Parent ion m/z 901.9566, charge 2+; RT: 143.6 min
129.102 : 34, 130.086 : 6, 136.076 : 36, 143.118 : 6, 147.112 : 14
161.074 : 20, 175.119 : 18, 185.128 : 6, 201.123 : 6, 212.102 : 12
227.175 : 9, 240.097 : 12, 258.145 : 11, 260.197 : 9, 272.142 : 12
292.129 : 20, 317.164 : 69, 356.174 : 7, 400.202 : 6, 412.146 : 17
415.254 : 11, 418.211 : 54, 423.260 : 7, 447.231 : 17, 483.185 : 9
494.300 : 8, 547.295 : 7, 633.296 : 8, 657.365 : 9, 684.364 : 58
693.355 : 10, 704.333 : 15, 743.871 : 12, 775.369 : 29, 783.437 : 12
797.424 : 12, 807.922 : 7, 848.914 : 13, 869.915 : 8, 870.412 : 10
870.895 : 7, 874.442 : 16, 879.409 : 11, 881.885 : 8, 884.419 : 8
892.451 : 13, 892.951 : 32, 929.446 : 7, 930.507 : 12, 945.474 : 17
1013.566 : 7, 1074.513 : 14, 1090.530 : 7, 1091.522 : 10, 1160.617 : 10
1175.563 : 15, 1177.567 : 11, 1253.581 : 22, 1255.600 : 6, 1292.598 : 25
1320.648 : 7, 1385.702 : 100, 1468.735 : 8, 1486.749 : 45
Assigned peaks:
175.119 y1+
447.231 y4+
633.296 y6+
704.333 y7+
775.369 y8+
874.442 y9+
945.474 y10+
1074.513 y11+
1175.563 y12+
1385.702 y14+
693.355 y14++
1486.749 y15+
743.871 y15++
807.922 y16++
317.164 b2+
418.211 b3+
1468.735 y15-H2O+
400.202 b3-H2O+
161.074 a1+
892.951 prec-H2O++
Likeliest peptide: [+57.0215]-MKTPLTEAVAAADSQGR
Conf.: 70%
Competing matches: M[+57.0215]KTPLTEAVAAADSQGR [15%]
Localization is not certain.
Observed mass: 1801.899 Da

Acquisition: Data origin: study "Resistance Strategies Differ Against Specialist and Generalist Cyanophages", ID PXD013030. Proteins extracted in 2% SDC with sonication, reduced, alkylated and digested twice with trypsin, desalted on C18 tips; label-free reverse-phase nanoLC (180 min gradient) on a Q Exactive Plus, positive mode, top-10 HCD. The sample: organism: Synechococcus; treatment: cyanophage infection. Peptides were produced with trypsin as the protease. Precursor fragmentation: HCD.